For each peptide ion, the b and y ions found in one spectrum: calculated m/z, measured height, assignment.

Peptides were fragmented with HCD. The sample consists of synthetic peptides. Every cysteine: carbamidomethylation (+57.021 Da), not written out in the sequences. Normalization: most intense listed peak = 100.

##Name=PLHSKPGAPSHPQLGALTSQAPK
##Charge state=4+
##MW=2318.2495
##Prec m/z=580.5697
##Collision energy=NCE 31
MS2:
147.11  34 <y1>
211.14  37 <b2>
244.17  93 <y2>
282.17  16 <b5^2>
315.20  16 <y3>
348.20  25 <b3>
394.72  21 <b8^2>
445.57  56 <b13^3>
483.27  17 <b14^3>
502.27  32 <b15^3>
525.95  18 <b16^3>
530.29  30 <y5>
555.30  100 <b11^2>
586.32  34 <y18^3>
597.33  24 <b18^3>
605.84  98 <y12^2>
631.34  54 <y6>
667.85  16 <b13^2>
703.71  78 <y21^3>
741.41  23 <y22^3>
744.43  20 <y7>
766.41  25 <y15^2>
788.42  34 <b16^2>
788.44  34 <b8>
830.44  12 <y17^2>
844.97  11 <b17^2>
878.97  44 <y18^2>
985.57  34 <y10>

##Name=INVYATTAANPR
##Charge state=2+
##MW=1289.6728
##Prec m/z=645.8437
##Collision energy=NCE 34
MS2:
175.12  2 <y1>
228.13  100 <b2>
272.17  11 <y2>
315.17  1 <y6^2>
327.20  22 <b3>
386.21  4 <y3>
457.25  8 <y4>
490.27  1 <b4>
528.29  10 <y5>
561.30  1 <b5>
589.30  1 <y11^2>
629.34  14 <y6>
662.35  1 <b6>
730.38  29 <y7>
801.42  38 <y8>
964.48  41 <y9>
1019.52  1 <b10>
1063.55  14 <y10>
1177.60  3 <y11>

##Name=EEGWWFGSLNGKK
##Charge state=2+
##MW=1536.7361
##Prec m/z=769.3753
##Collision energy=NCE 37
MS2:
147.11  22 <y1>
259.09  22 <b2>
275.21  9 <y2>
316.11  32 <b3>
332.23  26 <y3>
446.27  35 <y4>
502.19  5 <b4>
559.36  15 <y5>
646.39  15 <y6>
703.41  85 <y7>
850.48  100 <y8>
1036.56  67 <y9>

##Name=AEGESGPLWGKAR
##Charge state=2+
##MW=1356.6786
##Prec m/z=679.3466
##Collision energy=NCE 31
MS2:
175.12  35 <y1>
201.09  56 <b2>
246.16  21 <y2>
258.11  43 <b3>
374.25  11 <y3>
387.15  14 <b4>
414.25  23 <y7^2>
431.27  87 <y4>
442.76  23 <y8^2>
474.18  5 <b5>
486.27  41 <y9^2>
531.20  4 <b6>
550.80  11 <y10^2>
579.31  81 <y11^2>
617.35  60 <y5>
643.83  25 <y12^2>
730.44  11 <y6>
741.34  8 <b8>
827.49  77 <y7>
884.51  75 <y8>
927.42  4 <b9>
971.54  100 <y9>
1100.58  12 <y10>
1157.61  56 <y11>
1183.57  5 <b12>

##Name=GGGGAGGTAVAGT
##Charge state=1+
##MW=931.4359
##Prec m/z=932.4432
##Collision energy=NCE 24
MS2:
248.12  1 <y3>
300.13  3 <b5>
347.19  2 <y4>
357.15  2 <b6>
414.17  3 <b7>
418.23  3 <y5>
515.22  12 <b8>
519.28  5 <y6>
576.30  6 <y7>
586.26  35 <b9>
633.32  14 <y8>
685.33  100 <b10>
704.36  4 <y9>
756.36  86 <b11>
761.38  3 <y10>
813.38  26 <b12>
818.40  5 <y11>
875.42  1 <y12>

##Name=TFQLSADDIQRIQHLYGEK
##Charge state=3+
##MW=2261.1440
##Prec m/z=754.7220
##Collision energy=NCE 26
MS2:
147.11  2 <y1>
249.12  25 <b2>
333.18  3 <y3>
377.18  26 <b3>
490.27  8 <b4>
496.24  7 <y4>
572.32  1 <y9^2>
577.30  2 <b5>
609.32  2 <y5>
636.35  2 <y10^2>
692.89  8 <y11^2>
694.86  1 <b12^2>
746.38  10 <y6>
750.40  9 <y12^2>
763.36  1 <b7>
807.92  12 <y13^2>
827.42  1 <b14^2>
843.43  29 <y14^2>
874.44  2 <y7>
886.95  100 <y15^2>
943.49  87 <y16^2>
965.49  1 <b16^2>
987.53  1 <y8>
1007.52  65 <y17^2>
1058.53  1 <b18^2>
1081.06  1 <y18^2>
1384.77  1 <y11>

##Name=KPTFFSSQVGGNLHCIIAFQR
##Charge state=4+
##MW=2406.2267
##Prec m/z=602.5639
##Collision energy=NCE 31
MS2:
175.12  30 <y1>
226.15  22 <b2>
303.18  5 <y2>
450.25  7 <y3>
474.27  13 <b4>
511.77  4 <b9^2>
521.28  27 <y4>
522.77  20 <y8^2>
567.29  4 <y15^3>
579.32  9 <y9^2>
621.34  19 <b5>
629.66  6 <b17^3>
634.37  13 <y5>
636.34  4 <y10^2>
645.33  9 <y17^3>
664.85  14 <y11^2>
682.35  5 <b13^2>
693.36  100 <y12^2>
694.35  36 <y18^3>
708.37  20 <b6>
742.89  49 <y13^2>
747.45  11 <y6>
795.40  14 <b7>
830.90  9 <b15^2>
850.44  6 <y15^2>
907.48  33 <y7>
923.46  28 <b8>
967.49  9 <y17^2>
1044.54  20 <y8>
1091.55  6 <y19^2>